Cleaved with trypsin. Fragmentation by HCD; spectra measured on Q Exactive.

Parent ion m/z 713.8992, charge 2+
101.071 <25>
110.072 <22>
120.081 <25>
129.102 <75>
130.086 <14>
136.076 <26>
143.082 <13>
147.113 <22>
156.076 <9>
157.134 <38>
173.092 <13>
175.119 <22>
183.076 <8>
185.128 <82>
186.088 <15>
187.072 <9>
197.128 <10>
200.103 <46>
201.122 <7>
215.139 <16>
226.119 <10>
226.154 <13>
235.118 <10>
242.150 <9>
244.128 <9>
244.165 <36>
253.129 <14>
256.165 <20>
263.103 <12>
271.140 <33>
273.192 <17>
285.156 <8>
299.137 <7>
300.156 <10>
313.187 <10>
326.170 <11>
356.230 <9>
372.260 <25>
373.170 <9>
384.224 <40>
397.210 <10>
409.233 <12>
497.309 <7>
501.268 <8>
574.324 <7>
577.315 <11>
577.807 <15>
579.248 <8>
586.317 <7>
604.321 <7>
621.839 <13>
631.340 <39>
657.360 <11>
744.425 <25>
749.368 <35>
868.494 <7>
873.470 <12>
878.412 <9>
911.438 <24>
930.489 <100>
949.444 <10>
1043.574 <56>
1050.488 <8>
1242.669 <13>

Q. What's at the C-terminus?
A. Lysine (K)

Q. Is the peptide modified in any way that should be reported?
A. Yes - deamidation on Q7.

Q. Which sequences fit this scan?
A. IAAQLGQ(deam)LGSDKPK (confidence 99%)

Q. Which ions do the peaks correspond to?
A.
147.113 y1
244.165 y2
372.260 y3
574.324 y5
631.340 y6
744.425 y7
873.470 y8
930.489 y9
1043.574 y10
586.317 y11++
1242.669 y12
621.839 y12++
657.360 y13++
185.128 b2
256.165 b3
384.224 b4
497.309 b5
129.102 y1-H2O
130.086 y1-NH3
226.154 y2-H2O
577.315 y11-H2O++
577.807 y11-NH3++
157.134 a2
356.230 a4
143.082 int AA
187.072 int GQ(deam)
200.103 int AQ
242.150 int QL
244.128 int DK
271.140 int AAQ
300.156 int LGQ(deam)
313.187 int AQL
373.170 int LGSD
101.071 imm. Q